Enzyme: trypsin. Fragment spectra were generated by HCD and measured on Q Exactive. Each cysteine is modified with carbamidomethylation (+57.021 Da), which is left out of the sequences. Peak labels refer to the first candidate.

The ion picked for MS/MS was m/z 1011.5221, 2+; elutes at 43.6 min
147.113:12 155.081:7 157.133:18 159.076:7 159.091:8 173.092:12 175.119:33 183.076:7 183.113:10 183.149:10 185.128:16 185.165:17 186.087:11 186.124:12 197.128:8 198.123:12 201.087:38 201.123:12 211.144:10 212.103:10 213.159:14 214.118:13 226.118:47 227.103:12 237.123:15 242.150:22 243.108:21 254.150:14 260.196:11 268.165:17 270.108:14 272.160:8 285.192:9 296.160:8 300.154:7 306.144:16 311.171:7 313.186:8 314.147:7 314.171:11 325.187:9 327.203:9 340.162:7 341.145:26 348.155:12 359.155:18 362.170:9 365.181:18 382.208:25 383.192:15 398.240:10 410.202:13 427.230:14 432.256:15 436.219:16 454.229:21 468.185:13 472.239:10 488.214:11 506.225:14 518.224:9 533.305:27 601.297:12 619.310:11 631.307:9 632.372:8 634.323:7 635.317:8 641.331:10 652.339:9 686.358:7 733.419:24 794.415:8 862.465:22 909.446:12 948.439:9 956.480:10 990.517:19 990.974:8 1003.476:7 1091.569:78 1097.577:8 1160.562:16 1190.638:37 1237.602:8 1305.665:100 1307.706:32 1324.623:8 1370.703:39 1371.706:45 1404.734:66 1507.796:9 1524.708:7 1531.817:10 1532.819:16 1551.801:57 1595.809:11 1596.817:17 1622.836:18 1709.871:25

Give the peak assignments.
147.113 y1+
260.196 y2+
641.331 y5+
956.480 y8+
1160.562 y10+
1370.703 y12+
1595.809 y14+
185.128 b2+
242.150 b3+
313.186 b4+
427.230 b5+
652.339 b7+
1531.817 y14-CH4SO+
410.202 b5-NH3+
634.323 b7-H2O+
635.317 b7-NH3+
157.133 a2+
285.192 a4+
1371.706 y12+ isotope
1532.819 y14-CH4SO+ isotope
1596.817 y14+ isotope

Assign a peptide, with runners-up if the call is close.
ALGANPQPLGFSEVYM[+15.9949]ALK
Confidence: confident, 99%
Other contenders: -

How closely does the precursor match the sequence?
Since the calculated m/z is 1011.5219, the error works out to +0.2 ppm.

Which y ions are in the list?
y1, y2, y5, y8, y10, y12 and y14.

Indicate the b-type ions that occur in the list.
b2, b3, b4, b5 and b7.